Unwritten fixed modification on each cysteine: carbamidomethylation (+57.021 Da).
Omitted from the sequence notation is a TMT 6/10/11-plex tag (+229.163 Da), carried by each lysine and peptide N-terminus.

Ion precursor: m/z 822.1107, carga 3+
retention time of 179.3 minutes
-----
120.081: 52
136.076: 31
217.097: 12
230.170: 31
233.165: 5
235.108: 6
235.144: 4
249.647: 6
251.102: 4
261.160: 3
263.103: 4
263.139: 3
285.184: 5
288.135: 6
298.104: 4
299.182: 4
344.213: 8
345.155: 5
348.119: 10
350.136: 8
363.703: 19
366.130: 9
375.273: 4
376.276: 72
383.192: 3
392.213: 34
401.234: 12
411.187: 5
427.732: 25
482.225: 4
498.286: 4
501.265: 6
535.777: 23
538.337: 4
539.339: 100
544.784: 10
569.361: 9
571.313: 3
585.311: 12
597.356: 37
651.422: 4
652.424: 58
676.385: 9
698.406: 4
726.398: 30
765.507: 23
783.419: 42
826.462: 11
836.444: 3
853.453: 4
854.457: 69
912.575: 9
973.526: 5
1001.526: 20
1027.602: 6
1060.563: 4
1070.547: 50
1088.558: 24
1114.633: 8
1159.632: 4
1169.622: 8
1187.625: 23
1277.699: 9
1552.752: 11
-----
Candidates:
- NGPVEGAFSVYSDFLLYK (confidence 0.99)
Modified residues: only the fixed ones
Precursor error: +0.5 ppm
Matched intensity: 81%
Bond coverage: 17 of 17
Protein match: Cathepsin B (CTSB, P07858)
Protein's organism: Homo sapiens
Neutral mass: 2463.310 Da
Order not fixed by the main ion series: none
Annotation:
- 120.081: immonium F
- 136.076: immonium Y
- 217.097: int(FS-H2O)
- 230.170: tag ion
- 233.165: int(FL-CO)
- 235.108: int(FS)
- 235.144: int(VY-CO)
- 251.102: int(YS)
- 261.160: int(FL)
- 263.103: int(DF)
- 263.139: int(VY)
- 344.213: b1
- 348.119: int(YSD-H2O)
- 350.136: int(SDF)
- 366.130: int(YSD)
- 376.276: y1
- 383.192: int(GPVE)
- 401.234: b2
- 498.286: b3
- 539.339: y2
- 569.361: a4
- 597.356: b4
- 652.424: y3
- 698.406: a5
- 726.398: b5
- 765.507: y4
- 783.419: b6
- 826.462: a7
- 836.444: b7-H2O
- 854.457: b7
- 912.575: y5
- 973.526: a8
- 1001.526: b8
- 1027.602: y6
- 1060.563: a9
- 1070.547: b9-H2O
- 1088.558: b9
- 1114.633: y7
- 1159.632: a10
- 1169.622: b10-H2O
- 1187.625: b10
- 1277.699: y8
- 1552.752: b13

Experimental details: Derived from Homo sapiens. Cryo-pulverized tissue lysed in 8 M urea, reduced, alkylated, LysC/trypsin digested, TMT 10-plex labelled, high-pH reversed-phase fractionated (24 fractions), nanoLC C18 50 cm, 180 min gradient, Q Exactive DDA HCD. Conditions of this sample: material: lung tissue; clinical group: never-smoker lung adenocarcinoma without EGFR or ALK alteration; extract: tryptic peptides, high-pH reversed-phase fraction, global proteome; fraction: 10. Proteins were proteolysed with trypsin. Measured on Q Exactive (HCD).